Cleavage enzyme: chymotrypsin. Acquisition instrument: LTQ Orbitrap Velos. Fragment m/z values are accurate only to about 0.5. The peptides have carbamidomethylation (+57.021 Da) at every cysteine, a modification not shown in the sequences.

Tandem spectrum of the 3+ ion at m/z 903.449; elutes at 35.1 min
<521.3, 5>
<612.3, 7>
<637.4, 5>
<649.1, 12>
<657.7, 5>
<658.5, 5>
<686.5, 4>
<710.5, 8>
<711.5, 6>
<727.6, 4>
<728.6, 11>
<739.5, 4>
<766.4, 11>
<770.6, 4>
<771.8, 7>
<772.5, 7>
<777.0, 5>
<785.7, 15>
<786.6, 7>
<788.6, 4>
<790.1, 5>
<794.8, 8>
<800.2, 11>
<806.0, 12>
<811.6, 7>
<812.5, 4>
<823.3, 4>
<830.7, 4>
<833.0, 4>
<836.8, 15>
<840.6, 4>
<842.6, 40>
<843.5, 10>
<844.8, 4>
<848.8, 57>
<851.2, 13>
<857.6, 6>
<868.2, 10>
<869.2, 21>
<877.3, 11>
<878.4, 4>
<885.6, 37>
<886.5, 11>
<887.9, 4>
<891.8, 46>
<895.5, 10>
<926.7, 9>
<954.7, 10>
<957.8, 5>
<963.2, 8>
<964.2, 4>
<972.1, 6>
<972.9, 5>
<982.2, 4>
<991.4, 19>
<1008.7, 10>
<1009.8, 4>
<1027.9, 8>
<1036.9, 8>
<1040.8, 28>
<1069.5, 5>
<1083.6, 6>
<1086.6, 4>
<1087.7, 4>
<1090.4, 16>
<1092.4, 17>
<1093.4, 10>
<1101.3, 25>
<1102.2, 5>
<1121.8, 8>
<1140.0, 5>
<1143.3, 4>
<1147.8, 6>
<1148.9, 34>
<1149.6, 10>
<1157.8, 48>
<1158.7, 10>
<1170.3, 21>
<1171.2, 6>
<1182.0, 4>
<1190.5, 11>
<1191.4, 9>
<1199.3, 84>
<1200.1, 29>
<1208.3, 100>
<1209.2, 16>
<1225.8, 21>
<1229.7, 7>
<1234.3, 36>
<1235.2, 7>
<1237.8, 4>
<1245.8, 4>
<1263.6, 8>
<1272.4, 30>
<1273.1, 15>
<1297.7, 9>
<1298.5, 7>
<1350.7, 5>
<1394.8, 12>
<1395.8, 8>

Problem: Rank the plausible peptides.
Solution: QIQCVVEDDKVGTDLLEEEITKF
Confidence: high, 99%

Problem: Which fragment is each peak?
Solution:
mz,ion
637.4,y(5)
649.1,b(11)-H2O++
686.5,b(12)++
766.4,y(6)
794.8,b(14)++
811.6,y(14)++
848.8,b(22)+++
851.2,b(15)++
869.2,y(15)++
895.5,y(7)
926.7,y(16)++
972.1,b(17)++
991.4,y(17)++ or y(8)-NH3
1008.7,y(8)
1009.8,y(8) 13C
1036.9,b(18)++
1040.8,y(18)++
1090.4,y(19)++
1101.3,b(19)++
1121.8,y(9)
1157.8,b(20)++
1170.3,y(20)++
1199.3,b(21)-H2O++
1208.3,b(21)++
1234.3,y(21)++
1272.4,b(22)++
1394.8,y(12)
1395.8,y(12) 13C

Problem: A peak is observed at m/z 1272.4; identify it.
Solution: What appears at m/z 1272.4 is b(22)++, namely the first 22 residues (QIQCVVEDDKVGTDLLEEEITK), charge 2+.